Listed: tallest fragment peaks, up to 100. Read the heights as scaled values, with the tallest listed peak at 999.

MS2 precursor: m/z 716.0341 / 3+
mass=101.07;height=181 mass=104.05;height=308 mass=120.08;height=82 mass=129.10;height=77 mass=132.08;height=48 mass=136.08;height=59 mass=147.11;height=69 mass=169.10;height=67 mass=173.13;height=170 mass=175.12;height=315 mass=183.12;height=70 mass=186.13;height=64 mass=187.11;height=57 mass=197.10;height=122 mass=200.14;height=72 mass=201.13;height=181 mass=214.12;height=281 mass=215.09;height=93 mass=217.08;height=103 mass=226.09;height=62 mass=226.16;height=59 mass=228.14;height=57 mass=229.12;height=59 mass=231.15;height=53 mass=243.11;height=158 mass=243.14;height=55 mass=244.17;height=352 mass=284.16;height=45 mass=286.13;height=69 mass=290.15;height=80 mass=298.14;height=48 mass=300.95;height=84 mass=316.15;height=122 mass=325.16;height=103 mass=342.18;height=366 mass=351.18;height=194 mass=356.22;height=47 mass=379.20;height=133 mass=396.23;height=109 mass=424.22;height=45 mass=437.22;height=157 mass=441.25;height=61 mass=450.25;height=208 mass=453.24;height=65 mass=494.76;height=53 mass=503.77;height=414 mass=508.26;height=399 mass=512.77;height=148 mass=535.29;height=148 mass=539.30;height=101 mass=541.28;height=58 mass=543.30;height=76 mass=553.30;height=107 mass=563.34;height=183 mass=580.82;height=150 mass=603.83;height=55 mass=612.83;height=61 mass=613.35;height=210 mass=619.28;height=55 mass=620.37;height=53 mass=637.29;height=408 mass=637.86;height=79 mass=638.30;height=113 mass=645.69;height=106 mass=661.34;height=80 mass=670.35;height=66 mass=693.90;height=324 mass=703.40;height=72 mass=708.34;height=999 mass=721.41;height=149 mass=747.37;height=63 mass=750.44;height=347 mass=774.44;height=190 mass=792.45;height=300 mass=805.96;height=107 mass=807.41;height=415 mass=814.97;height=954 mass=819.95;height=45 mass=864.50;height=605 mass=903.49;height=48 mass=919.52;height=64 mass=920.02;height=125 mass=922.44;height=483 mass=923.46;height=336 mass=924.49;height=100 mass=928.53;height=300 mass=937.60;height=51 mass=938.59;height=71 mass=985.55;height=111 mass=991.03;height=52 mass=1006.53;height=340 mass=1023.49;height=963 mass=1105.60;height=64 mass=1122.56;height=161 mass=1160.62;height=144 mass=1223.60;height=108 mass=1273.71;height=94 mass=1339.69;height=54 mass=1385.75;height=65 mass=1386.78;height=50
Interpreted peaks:
- y1 +R, 175.12
- y2 +D, 290.15
- y3 +F, 437.22
- y4 +A, 508.26
- y6 +AE, 708.34
- y7 +V, 807.41
- y8 +D, 922.44
- y9 +T, 1023.49
- y10 +V, 1122.56
- y11 +T, 1223.60
- b2 +VN, 214.12
- b3 +H, 351.18
- b4 +V, 450.25
- b5 +L, 563.34
- b7 +GT, 721.41
- b8 +A, 792.45
- b10++ +MT, 512.77
- b12++ +VT, 612.83
- b13 +D, 1339.69
- b13++, 670.35
- b2-NH3, 197.10
- b7-H2O, 703.40
- b8-H2O, 774.44
- b9-H2O++, 453.24
- b10-H2O, 1006.53
- b10-H2O++, 503.77
- b11-H2O, 1105.60
- b11-H2O++, 553.30
- b12-H2O++, 603.83
- b13-H2O++, 661.34
- a2, 186.13
- internal-TV-CO, 173.13
- internal-TV-H2O, 183.12
- internal-TV, 201.13
- internal-TD, 217.08
- internal-VTD-H2O, 298.14
- internal-VTD, 316.15
- M immonium, 104.05
- F immonium, 120.08
Top candidate: VNHVLGTAMTVTDVAEAFDR
Conf.: 99%
Lower-ranked matches: none close
Modifications: none
Mass error: +13.0 ppm
Bond coverage: 16 of 19
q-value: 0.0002
Precursor neutral mass: 2145.080 Da

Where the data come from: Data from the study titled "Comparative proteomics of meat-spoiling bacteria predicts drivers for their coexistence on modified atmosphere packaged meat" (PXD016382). Sample details: material: bacterial cells; medium: meat simulation medium; time: exponential growth phase. The peptides come from proteins digested with trypsin. Peptides were fragmented with HCD and the spectra were recorded on Q Exactive HF-X.